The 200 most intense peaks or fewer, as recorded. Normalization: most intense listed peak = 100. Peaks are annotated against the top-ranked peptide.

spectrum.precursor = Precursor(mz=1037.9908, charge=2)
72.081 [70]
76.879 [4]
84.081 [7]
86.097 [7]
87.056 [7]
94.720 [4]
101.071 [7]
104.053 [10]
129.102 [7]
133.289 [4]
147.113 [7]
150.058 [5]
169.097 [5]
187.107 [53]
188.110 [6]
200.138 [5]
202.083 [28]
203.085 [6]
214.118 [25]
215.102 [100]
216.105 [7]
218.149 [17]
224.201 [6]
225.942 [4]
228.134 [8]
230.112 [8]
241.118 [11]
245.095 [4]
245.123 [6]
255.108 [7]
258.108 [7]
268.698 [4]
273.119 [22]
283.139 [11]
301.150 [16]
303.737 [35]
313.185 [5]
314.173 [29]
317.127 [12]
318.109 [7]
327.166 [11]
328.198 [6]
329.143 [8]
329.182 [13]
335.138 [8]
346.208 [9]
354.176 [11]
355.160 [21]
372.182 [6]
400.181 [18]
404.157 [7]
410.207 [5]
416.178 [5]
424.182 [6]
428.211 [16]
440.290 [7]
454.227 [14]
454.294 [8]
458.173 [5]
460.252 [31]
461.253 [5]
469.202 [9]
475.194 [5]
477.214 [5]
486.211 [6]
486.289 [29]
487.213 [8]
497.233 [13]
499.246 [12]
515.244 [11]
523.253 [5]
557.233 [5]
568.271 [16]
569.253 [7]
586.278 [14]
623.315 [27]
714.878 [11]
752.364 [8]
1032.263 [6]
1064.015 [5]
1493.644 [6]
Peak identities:
147.11  y1
218.15  y2
346.21  y3
460.25  y4
623.32  y5
752.36  y6
215.10  b2
314.17  b3
428.21  b4
515.24  b5
586.28  b6
129.10  y1-H2O
200.14  y2-H2O
328.20  y3-H2O
329.18  y3-NH3
410.21  b4-H2O
497.23  b5-H2O
568.27  b6-H2O
569.25  b6-NH3
187.11  a2
202.08  int. NS
203.09  int. AM
214.12  int. VN
230.11  int. ASA
255.11  int. NSA-H2O
273.12  int. NSA
283.14  int. VNS-H2O
301.15  int. VNS
313.19  int. VVN
404.16  int. NSAM
72.08  V immonium
84.08  K-NH3 immonium
86.10  L/I immonium
87.06  N immonium
101.07  Q immonium
104.05  M immonium
188.11  a2 isotope
216.11  b2 isotope
461.25  y4 isotope
Likeliest peptide: DVVNSAMASATYLEYNQAK (confident)
Mods: none; Formula: C89H139N23O32S; Precursor mass error: -0.3 ppm; Neutral mass: 2073.967 Da

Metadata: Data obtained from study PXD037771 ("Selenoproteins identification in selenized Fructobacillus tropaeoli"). Sampled organism(s): Fructobacillus tropaeoli. Recorded for this sample: strain: CRL 2034; material: cell-free extract; medium: MRSf; time: 24 h growth; extract: size-exclusion chromatography selenium peak fraction, trypsin digest. Protease: trypsin. Acquisition details: instrument Q Exactive HF, fragmentation HCD.